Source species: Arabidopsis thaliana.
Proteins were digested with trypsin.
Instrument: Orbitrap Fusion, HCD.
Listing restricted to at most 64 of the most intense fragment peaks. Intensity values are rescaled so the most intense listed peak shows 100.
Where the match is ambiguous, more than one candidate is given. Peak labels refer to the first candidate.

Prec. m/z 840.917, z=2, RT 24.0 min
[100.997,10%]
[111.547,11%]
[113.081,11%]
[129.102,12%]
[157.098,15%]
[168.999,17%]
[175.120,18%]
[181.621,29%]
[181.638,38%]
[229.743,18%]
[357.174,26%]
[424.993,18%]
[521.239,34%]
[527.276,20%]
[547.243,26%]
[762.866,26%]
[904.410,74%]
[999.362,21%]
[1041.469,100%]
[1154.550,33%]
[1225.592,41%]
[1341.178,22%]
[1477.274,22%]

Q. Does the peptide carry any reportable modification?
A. No, there is none to report.

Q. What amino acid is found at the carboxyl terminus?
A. Arginine, i.e. R.

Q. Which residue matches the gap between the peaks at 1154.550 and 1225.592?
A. The separation is 71.042, consistent with alanine (A) at residue mass 71.037.

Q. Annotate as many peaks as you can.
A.
129.102: a2+
157.098: b2+
175.120: y1+
357.174: b4+
521.239: y9++
527.276: b6+
547.243: y4+
762.866: y14++
904.410: y8+
1041.469: y9+
1154.550: y10+
1225.592: y11+

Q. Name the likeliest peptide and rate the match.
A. {"GVEAVAIHGGKDQEDR": 0.99}

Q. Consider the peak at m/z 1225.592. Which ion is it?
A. The ion y11+ accounts for m/z 1225.592: the last 11 residues (AIHGGKDQEDR), charge 1+.